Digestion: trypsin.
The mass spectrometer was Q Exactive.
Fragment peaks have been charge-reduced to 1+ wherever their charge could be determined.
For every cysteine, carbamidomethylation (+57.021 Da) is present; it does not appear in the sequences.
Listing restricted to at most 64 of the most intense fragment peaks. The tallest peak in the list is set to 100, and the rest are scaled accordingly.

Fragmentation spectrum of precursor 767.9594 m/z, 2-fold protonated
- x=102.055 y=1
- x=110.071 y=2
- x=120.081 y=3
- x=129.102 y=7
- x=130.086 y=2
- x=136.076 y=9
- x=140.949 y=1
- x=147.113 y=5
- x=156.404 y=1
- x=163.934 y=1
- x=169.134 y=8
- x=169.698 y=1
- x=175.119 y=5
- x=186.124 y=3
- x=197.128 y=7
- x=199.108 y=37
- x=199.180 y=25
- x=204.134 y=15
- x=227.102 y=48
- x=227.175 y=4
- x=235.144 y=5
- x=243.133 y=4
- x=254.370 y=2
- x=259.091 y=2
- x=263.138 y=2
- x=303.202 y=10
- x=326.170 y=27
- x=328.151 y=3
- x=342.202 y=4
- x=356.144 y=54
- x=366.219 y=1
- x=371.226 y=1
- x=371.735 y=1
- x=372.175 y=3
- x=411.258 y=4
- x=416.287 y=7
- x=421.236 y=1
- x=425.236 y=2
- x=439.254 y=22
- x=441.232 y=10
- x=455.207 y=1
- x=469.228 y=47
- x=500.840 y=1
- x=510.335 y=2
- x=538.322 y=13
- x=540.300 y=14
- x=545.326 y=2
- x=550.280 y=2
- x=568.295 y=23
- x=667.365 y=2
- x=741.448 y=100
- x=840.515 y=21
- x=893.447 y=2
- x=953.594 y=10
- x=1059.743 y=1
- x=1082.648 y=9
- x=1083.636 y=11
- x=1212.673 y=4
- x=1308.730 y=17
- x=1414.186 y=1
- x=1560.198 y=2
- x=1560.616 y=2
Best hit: LIPEELVPVEIVGK
Match probability: 0.99
Lower-ranked matches: none in contention
PTMs: none; Calculated mass: 1533.9018 Da; Explained intensity: 68%
Interpreted peaks: 102.06 = imm. E, 129.10 = y1-18, 130.09 = y1-17, 147.11 = y1, 186.12 = y2-18, 199.18 = a2, 204.13 = y2, 227.18 = b2, 303.20 = y3, 326.17 = PVE internal, 342.20 = ELV internal, 356.14 = PEE internal, 371.23 = y7^2+, 372.18 = EEL internal, 416.29 = y4, 425.24 = VPVE internal, 439.25 = ELVP internal, 469.23 = IPEE internal, 538.32 = PVEIV internal, 545.33 = y5, 568.30 = PEELV internal, 741.45 = y7, 840.52 = y8, 953.59 = y9, 1082.65 = y10, 1308.73 = y12